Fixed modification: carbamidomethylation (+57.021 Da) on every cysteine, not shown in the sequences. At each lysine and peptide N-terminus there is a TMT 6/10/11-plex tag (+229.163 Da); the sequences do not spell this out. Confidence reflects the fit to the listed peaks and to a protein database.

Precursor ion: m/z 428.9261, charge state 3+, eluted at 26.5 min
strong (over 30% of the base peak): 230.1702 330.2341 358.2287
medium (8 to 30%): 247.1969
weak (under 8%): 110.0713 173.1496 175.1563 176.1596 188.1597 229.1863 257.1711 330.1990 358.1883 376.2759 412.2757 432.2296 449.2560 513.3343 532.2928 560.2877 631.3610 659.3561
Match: DSQVLHK (strong)
PTMs: only the fixed ones
Calculated mass: 1283.7603 Da
Precursor error: -3.0 ppm
Species: Mus musculus
Identified fragments:
230.1702,whole tag
560.2877,b3
376.2759,y1
513.3343,y2
257.1711,y2 2+
659.3561,b4
532.2928,a3
110.0713,immonium H
432.2296,b2
631.3610,a4

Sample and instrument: The study's record names Homo sapiens and Mus musculus. Sample details: method: TMT isobaric labelling, high pH reversed-phase fractionation, nanoLC-MS/MS DDA; fraction: fraction 10. The peptides result from digestion with trypsin. Tandem mass spectra were obtained by HCD.